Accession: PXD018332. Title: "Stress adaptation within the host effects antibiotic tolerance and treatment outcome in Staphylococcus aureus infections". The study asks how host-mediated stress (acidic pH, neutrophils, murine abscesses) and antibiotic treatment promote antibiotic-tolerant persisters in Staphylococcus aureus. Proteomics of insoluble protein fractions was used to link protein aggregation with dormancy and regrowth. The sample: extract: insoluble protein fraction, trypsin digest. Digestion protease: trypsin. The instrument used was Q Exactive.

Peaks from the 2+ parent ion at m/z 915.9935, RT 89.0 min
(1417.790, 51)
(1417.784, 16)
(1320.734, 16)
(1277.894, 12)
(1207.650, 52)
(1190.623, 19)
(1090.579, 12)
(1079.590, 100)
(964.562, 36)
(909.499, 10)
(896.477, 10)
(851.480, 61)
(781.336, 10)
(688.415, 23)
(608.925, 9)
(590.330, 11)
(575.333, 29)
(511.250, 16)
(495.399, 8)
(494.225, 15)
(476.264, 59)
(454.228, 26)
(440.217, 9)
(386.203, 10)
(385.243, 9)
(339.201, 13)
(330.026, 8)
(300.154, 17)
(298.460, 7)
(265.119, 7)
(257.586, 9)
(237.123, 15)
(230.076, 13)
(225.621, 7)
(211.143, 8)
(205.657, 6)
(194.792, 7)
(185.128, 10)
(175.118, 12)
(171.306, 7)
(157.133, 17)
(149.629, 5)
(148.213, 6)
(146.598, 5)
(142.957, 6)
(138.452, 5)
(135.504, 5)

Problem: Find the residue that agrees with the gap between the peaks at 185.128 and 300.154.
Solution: A difference of 115.026 is observed; it matches aspartate (D), residue mass 115.027.

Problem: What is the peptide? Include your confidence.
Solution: AIDNPLQDIYLVGLMR - 99%

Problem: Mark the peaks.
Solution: 157.133 [a(2)], 175.118 [y(1)], 185.128 [b(2)], 211.143 [int(PL)], 230.076 [int(DN)], 300.154 [b(3)], 339.201 [int(PLQ)], 440.217 [int(IDNP)], 454.228 [int(PLQD)], 476.264 [y(4)], 494.225 [b(5)-17], 511.250 [b(5)], 575.333 [y(5)], 688.415 [y(6)], 851.480 [y(7)], 964.562 [y(8)], 1079.590 [y(9)], 1190.623 [y(10)-17], 1207.650 [y(10)], 1320.734 [y(11)], 1417.790 [y(12)]

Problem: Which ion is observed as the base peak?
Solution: m/z 1079.590, ion y(9), the last 9 residues (DIYLVGLMR), charge 1+.

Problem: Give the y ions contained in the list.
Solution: y1, y4, y5, y6, y7, y8, y9, y10, y11 and y12.